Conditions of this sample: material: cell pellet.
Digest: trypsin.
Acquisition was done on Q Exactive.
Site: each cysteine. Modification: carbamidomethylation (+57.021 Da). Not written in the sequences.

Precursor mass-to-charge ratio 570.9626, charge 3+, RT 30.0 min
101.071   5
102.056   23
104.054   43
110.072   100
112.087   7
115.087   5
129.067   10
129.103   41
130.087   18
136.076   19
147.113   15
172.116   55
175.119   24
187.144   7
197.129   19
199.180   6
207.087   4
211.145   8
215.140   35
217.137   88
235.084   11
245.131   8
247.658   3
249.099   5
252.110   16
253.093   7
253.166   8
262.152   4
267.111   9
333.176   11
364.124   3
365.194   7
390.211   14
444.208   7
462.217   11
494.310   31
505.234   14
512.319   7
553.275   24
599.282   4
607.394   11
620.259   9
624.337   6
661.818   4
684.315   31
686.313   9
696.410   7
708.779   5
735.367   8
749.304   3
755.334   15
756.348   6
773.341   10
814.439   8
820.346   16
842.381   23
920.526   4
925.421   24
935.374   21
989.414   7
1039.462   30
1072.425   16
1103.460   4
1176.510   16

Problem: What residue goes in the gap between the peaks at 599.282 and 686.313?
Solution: The separation is 87.031, consistent with serine (S) at residue mass 87.032.

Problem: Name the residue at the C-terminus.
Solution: Lysine, i.e. K.

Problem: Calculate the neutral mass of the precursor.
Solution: Evaluating 3 × (m/z − 1.00728) gives 1709.866 Da.

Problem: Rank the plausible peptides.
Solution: EIIRLPSESSHEGEK
Certainty: 99%
Competing matches: none found

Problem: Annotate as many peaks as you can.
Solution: a1 (102.056); Imm-H (110.072); Imm-R-NH3 (112.087); y1-H2O (129.103); y1-NH3 (130.087); y1 (147.113); a2 (215.140); b4-H2O++ (247.658); y3 (333.176); y4-H2O (444.208); y4 (462.217); b4-H2O (494.310); b4 (512.319); y5 (599.282); b5-H2O (607.394); y6 (686.313); y7-H2O (755.334); y7 (773.341); b8-H2O (920.526); y9 (989.414)
Probably mixed in: MIINHNM(ox)SAMYSQR (3+), giving y1 (175.119); b2 (245.131); y3 (390.211); y4 (553.275); y5 (684.315); y7 (842.381); y9 (1103.460)